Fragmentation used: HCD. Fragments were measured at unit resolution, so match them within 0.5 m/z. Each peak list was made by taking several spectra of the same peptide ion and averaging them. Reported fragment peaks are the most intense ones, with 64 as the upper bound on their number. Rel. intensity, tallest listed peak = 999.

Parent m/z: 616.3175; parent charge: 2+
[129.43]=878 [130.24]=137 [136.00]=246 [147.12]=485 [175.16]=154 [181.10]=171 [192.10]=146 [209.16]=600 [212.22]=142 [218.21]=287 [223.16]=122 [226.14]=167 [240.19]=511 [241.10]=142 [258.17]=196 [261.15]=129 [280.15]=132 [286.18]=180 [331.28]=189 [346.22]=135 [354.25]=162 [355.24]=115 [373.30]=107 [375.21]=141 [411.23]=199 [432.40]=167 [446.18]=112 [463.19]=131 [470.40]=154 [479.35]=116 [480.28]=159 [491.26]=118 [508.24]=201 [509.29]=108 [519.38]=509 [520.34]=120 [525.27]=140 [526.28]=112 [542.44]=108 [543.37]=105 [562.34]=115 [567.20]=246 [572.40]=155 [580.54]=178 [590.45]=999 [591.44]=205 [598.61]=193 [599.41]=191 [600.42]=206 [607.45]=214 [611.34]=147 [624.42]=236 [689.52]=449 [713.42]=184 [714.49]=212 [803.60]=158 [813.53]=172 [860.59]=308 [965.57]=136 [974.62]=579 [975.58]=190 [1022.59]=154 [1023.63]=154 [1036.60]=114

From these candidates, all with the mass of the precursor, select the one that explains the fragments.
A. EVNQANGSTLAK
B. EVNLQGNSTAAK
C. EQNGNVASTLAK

EQNGNVASTLAK, candidate C. Matched b and y ion counts: 7 for A, 3 for B and 13 for C.

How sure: almost certain
Identified fragments: 147.12 y1 +K; 218.21 y2 +A; 331.28 y3 +L; 432.40 y4 +T; 519.38 y5 +S; 590.45 y6 +A; 689.52 y7 +V; 803.60 y8 +N; 860.59 y9 +G; 974.62 y10 +N; 258.17 b2 +EQ; 713.42 b7; 572.40 y6-H2O; 240.19 b2-H2O; 354.25 b3-H2O; 411.23 b4-H2O; 525.27 b5-H2O; 624.42 b6-H2O; 607.45 precursor-H2O^2; 520.34 y5 isotope; 591.44 y6 isotope; 975.58 y10 isotope